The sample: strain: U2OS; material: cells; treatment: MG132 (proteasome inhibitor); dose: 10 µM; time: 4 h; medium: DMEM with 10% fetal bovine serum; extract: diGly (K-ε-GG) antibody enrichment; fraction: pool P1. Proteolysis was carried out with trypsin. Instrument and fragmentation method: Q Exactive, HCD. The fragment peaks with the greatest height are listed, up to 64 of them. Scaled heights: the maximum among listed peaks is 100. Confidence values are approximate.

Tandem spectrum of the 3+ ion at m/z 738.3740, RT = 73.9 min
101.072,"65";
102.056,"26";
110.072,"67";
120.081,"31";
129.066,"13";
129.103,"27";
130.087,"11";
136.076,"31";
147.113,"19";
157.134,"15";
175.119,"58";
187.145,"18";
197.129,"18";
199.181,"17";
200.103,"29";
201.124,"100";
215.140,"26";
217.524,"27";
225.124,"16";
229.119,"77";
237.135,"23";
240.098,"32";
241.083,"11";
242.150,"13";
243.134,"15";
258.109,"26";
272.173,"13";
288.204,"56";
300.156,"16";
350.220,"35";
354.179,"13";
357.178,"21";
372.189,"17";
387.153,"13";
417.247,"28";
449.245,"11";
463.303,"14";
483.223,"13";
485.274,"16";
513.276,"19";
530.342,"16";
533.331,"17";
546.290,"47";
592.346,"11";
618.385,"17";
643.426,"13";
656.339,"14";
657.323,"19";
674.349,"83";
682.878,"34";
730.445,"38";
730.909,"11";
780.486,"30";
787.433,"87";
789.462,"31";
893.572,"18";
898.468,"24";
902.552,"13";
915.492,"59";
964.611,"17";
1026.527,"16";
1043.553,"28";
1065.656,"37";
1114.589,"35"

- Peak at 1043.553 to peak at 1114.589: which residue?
  Gap: 71.036 | Match: alanine (A) | Residue mass: 71.037

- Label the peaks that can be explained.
  175.119 [y1 +R], 288.204 [y2 +L], 417.247 [y3 +E], 546.290 [y4 +E], 674.349 [y5 +Q], 787.433 [y6 +L], 915.492 [y7 +Q], 1043.553 [y8 +Q], 1114.589 [y9 +A], 229.119 [b2 +VE], 357.178 [b3 +Q], 656.339 [y5-H2O], 657.323 [y5-NH3], 898.468 [y7-NH3], 449.245 [y7-H2O(2+)], 1026.527 [y8-NH3], 513.276 [y8-H2O(2+)], 201.124 [a2], 200.103 [int. AQ], 215.140 [int. EI-CO], 225.124 [int. EI-H2O], 240.098 [int. EQ-H2O], 242.150 [int. QL], 243.134 [int. EI], 258.109 [int. EQ], 354.179 [int. EK[+114.0429]-H2O], 372.189 [int. EK[+114.0429]], 387.153 [int. EQE], 485.274 [int. K[+114.0429]EI], 101.072 [imm Q], 102.056 [imm E]

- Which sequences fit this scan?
  VEQEEK[+114.0429]EIAQQLQEELR (secure, 99%)

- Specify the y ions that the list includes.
  y1, y2, y3, y4, y5, y6, y7, y8 and y9.